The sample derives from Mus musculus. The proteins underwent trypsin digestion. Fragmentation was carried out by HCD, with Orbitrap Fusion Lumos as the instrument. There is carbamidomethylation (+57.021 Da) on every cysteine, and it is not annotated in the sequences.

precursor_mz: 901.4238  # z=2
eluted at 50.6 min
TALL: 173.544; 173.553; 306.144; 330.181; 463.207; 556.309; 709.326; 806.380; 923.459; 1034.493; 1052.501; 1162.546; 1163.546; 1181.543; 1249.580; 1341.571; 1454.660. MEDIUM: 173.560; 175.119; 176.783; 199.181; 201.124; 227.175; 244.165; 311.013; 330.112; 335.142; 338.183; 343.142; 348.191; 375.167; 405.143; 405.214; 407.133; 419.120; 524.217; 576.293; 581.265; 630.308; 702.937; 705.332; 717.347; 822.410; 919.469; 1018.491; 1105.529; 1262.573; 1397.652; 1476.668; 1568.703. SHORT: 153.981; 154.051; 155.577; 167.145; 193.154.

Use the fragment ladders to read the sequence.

Taking the precursor at m/z 901.4238 with its charge of 2+, we get a neutral mass of 1800.833 Da.

Beginning at water plus a proton (19.018), read the y ions from the C-terminus:
y1 175.119: +156.101 = R
y2 338.183: +163.064 = Y
y4 581.265: +243.082 = maybe D + Q, or E + N, or G + W; order not shown
y(n) 709.326: +128.061 = maybe Q, or A + G; order not shown
y(n) 822.410: +113.084 = L/I
y(n) 923.459: +101.049 = T
y(n) 1052.501: +129.042 = E
y(n) 1181.543: +129.042 = E
y(n) 1341.571: +160.028 = C(+57.02)
y(n) 1454.660: +113.089 = L/I
From: last y ion; to: whole peptide (MH+); difference: 347.18 = an unresolved gap

Beginning at a proton (1.007), read the b ions from the N-terminus:
b2 201.124: +200.117 = maybe L/I + S, or T + V; order not shown
b3 348.191: +147.067 = F

So far the sequence reads [200.117]FLCEETL[128.061][243.082]YR, with masses in place of the unread parts. L stands for leucine or isoleucine, which have the same mass.

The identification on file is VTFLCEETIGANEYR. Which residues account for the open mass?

200.117 Da is VT, whose residues add up to 200.116.
128.061 Da is GA, whose residues add up to 128.059.
243.082 Da is NE, whose residues add up to 243.086.
Whole peptide: calculated 1800.835 Da, measured 1800.833.

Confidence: almost certain
Ions assigned: y11+ (1341.571) | y6+ (709.326) | y10+ (1181.543) | b3-H2O+ (330.181) | y9+ (1052.501) | y8+ (923.459) | y12+ (1454.660) | y9-H2O+ (1034.493) | y7+ (822.410) | y1+ (175.119) | b3+ (348.191) | internal CEE (419.120) | y2+ (338.183) | y4+ (581.265) | b2+ (201.124)